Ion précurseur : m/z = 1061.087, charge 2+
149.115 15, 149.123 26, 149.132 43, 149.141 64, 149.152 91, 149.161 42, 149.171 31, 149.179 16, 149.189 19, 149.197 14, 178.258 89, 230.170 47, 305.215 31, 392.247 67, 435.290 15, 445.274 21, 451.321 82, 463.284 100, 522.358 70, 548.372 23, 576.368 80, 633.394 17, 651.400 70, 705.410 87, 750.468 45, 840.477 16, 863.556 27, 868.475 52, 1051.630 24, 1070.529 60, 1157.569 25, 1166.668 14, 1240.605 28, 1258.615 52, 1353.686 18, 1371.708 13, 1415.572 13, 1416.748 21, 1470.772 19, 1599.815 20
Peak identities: 463.284 b2; 705.410 b4; 451.321 y1; 576.368 b3; 651.400 y3; 522.358 y2; 392.247 b1; 1070.529 b7; 868.475 b5; 1258.615 b9; 750.468 y4; 305.215 intact tag; 1240.605 b9-H2O; 863.556 y5; 1157.569 b8; 1051.630 y7; 548.372 a3; 445.274 b2-H2O; 1416.748 y10; 1599.815 b12; 1470.772 b11; 1353.686 b10-H2O; 633.394 y3-H2O; 840.477 a5; 435.290 a2; 1166.668 y8; 1371.708 b10
Interpretation: (+304.21)-SAIEYSDSTLVEAK(+304.21) (99%)
Molecular formula: C81[13C]14H155N17[15N]4O32
Monoisotopic mass: 2120.1498 Da
Share of listed intensity explained: 68%
Backbone bonds with an ion: 13 of 13
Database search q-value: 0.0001
Source protein: Probable cysteine--tRNA ligase, mitochondrial (Cars2, Q8BYM8)
Species: Mus musculus

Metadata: The sample analysed here came from Mus musculus. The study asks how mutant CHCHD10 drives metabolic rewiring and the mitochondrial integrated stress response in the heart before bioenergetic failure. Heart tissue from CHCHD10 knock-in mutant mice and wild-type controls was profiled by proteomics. Heart tissue was minced, homogenized and lysed in 9 M urea, 50 mM Tris pH 8 with phosphatase and protease inhibitors. LC-MS/MS was run on an Orbitrap Fusion Lumos. Experimental condition: material: heart. Protease for the digest: trypsin. Fragmentation by HCD; spectra measured on Orbitrap Fusion Lumos.